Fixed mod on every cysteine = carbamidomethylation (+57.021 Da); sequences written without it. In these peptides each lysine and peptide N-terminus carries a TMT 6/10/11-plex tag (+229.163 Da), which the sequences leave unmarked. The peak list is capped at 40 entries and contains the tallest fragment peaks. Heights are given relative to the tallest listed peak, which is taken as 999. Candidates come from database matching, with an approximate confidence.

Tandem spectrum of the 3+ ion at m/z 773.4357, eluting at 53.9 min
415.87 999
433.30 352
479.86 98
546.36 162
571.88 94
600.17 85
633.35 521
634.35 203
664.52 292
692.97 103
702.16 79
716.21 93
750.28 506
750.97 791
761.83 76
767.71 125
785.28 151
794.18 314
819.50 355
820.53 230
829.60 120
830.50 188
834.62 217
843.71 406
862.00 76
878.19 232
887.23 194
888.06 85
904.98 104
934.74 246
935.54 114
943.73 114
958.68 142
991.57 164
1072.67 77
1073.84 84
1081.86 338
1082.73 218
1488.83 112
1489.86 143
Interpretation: GKADAGPSGQGDSVSIGK
Posterior probability: 0.99
Modifications: only the fixed ones | Precursor error: +0.3 ppm | Bonds covered: 11 of 17 | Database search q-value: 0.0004 | Protein match: G protein-regulated inducer of neurite outgrowth 1 (GPRIN1, Q7Z2K8) | Position in protein: 557-574 | Taxon: Homo sapiens | Stretches of unproven order: G1-D4, A5-G6, P7-S8, G17-K18
What each peak is:
* 415.87 = b4²⁺
* 433.30 = y2
* 479.86 = b6²⁺
* 546.36 = y3
* 571.88 = b8²⁺
* 600.17 = b9²⁺
* 633.35 = y4
* 634.35 = y4+i
* 664.52 = b10²⁺
* 692.97 = b11²⁺
* 750.28 = b12²⁺
* 767.71 = precursor-H2O³⁺
* 794.18 = b13²⁺
* 819.50 = y6
* 820.53 = y6+i
* 830.50 = b4
* 834.62 = b14-H2O²⁺
* 843.71 = b14²⁺
* 878.19 = b15-H2O²⁺
* 887.23 = b15²⁺
* 934.74 = b16-H2O²⁺ or y7
* 943.73 = b16²⁺
* 958.68 = b6
* 991.57 = y8
* 1488.83 = y14

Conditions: Sample source (organism): Homo sapiens. Chemoproteomic target identification for a tau-aggregate clearing compound: SH-SY5Y cells were treated with photoaffinity/alkyne probe compounds with or without excess competitor compound, and probe-labelled proteins were enriched and quantified by TMT multiplexing. The study aims to find the protein targets (e.g. ER thioredoxin-domain proteins) that mediate tau aggregate clearance. Sample details: strain: SH-SY5Y; material: cell lysate; extract: streptavidin enrichment of probe-labelled proteins. Enzymatic digestion was performed using trypsin. Which instrument and fragmentation? Orbitrap Fusion Lumos and CID. Fragments were measured at unit resolution, so match them within 0.5 m/z.